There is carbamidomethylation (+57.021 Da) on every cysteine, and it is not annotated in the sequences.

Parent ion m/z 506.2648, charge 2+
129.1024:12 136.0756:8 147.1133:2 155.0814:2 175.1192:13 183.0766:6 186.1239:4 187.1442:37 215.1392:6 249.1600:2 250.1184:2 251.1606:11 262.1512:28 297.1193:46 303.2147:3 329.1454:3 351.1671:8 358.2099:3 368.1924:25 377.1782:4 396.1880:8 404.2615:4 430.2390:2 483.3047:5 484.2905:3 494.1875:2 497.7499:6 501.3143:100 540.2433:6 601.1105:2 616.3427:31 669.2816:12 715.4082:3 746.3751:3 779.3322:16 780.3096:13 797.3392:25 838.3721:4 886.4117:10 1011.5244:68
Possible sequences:
  (-17.03)-QANVDPTKR: 0.99
Elemental formula: C42H70N14O15; Theoretical neutral mass: 1010.5145 Da; Precursor error: +0.5 ppm; Intensity explained: 62%; Cleavages seen: 7 of 8; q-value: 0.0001; Measured neutral mass: 1010.515 Da; Order not shown by the fragments: Q1-A2
Assignments:
129.1024 12 ?
136.0756 8 ?
147.1133 2 ?
155.0814 2 a2
175.1192 13 y1
183.0766 6 b2
186.1239 4 ?
187.1442 37 ?
215.1392 6 ?
249.1600 2 ?
250.1184 2 ?
251.1606 11 y4^2
262.1512 28 ?
297.1193 46 b3
303.2147 3 y2
329.1454 3 int NVD
351.1671 8 ?
358.2099 3 y6^2
368.1924 25 a4
377.1782 4 ?
396.1880 8 b4
404.2615 4 y3
430.2390 2 ?
483.3047 5 y4-H2O
484.2905 3 y4-NH3
494.1875 2 b5-NH3
497.7499 6 p-NH3^2
501.3143 100 y4
540.2433 6 ?
601.1105 2 ?
616.3427 31 y5
669.2816 12 ?
715.4082 3 y6
746.3751 3 ?
779.3322 16 ?
780.3096 13 ?
797.3392 25 ?
838.3721 4 ?
886.4117 10 ?
1011.5244 68 p

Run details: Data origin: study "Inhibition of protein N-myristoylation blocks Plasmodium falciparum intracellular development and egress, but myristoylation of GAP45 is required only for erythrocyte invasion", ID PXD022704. The sample was taken from Plasmodium falciparum 3D7. Conditions of this sample: strain: 3D7; material: schizont-stage parasites (saponin-lysed infected erythrocytes); treatment: vehicle (DMSO); time: 11 hours labelling, 34 to 45 hours post-invasion; medium: RPMI 1640 with Albumax II; extract: YnMyr-labelled proteins, neutravidin enriched. Proteins were subjected to digestion with trypsin. Which instrument? Q Exactive.